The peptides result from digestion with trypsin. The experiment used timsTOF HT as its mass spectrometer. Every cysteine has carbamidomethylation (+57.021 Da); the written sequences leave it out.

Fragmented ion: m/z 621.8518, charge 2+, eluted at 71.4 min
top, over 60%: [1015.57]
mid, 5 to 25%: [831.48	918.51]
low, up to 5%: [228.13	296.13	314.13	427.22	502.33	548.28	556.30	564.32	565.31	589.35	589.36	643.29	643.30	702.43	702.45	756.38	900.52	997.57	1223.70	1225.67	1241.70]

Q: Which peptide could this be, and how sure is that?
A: LNPSEISEIIK (99%)

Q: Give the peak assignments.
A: 228.13 b2 | 296.13 internal-PSE-H2O | 314.13 internal-PSE | 502.33 y4 | 556.30 y10-H2O++ | 565.31 y10++ | 589.36 y5 | 643.29 internal-PSEISE | 702.45 y6 | 831.48 y7 | 900.52 y8-H2O | 918.51 y8 | 997.57 y9-H2O | 1015.57 y9

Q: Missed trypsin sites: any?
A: Count: 0.

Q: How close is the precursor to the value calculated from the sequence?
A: Error +1.9 ppm vs. calculated m/z 621.8506.

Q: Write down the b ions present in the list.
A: b2.